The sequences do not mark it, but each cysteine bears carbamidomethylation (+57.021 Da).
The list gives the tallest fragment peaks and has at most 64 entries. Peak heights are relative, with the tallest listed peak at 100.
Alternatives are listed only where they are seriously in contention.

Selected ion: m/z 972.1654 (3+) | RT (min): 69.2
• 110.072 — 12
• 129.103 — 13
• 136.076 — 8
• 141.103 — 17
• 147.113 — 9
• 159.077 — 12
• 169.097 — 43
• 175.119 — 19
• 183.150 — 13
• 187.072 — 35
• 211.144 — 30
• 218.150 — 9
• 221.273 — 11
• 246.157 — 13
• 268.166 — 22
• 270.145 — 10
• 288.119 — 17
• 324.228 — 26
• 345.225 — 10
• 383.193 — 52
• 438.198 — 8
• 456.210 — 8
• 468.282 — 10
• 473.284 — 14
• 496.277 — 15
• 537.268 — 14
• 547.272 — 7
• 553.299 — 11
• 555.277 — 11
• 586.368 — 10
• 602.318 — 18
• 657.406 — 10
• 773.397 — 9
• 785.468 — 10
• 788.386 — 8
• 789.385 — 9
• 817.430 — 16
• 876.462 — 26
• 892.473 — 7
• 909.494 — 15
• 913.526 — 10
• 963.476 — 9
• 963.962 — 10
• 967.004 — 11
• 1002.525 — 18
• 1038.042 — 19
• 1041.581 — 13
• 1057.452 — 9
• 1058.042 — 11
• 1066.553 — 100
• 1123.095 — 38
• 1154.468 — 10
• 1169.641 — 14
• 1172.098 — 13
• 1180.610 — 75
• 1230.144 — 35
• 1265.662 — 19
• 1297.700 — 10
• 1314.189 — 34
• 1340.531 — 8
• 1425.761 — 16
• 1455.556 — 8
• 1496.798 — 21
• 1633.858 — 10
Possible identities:
#1 GETPAVDIGAADLAHAQQQQQQALQVAR [99%]
Monoisotopic mass: 2913.4693 Da
Error: +1.7 ppm
Matched intensity: 79%
Protein match: Forkhead box protein P1 (FOXP1, Q9H334)
Residues: 39-66
Precursor neutral mass: 2913.474 Da
Stretches of unproven order: G1-E2, L13-A14
Annotated peaks: 110.072: Imm-H; 141.103: internal-PA-CO; 159.077: a2; 169.097: internal-PA; 175.119: y1; 187.072: b2; 246.157: y2; 268.166: internal-PAV; 270.145: internal-TPA; 288.119: b3; 345.225: y3; 383.193: internal-PAVD; 438.198: b5-H2O; 456.210: b5; 473.284: y4; 496.277: internal-PAVDI; 537.268: b6-H2O; 553.299: internal-PAVDIG; 555.277: b6; 586.368: y5; 657.406: y6; 785.468: y7; 817.430: y14++; 876.462: y25+++; 909.494: y16++; 913.526: y8; 967.004: y17++; 1002.525: y18++; 1038.042: y19++; 1041.581: y9; 1058.042: y20-NH3++; 1066.553: y20++; 1123.095: y21++; 1169.641: y10; 1172.098: y22-NH3++; 1180.610: y22++; 1230.144: y23++; 1265.662: y24++; 1297.700: y11; 1314.189: y25++; 1425.761: y12; 1496.798: y13; 1633.858: y14

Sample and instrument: Sample: Homo sapiens. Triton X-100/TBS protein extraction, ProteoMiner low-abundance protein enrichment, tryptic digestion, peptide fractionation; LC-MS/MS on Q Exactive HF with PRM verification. Sample details: material: bladder tissue; method: LC-MS/MS, Q Exactive HF. Fragmented using HCD.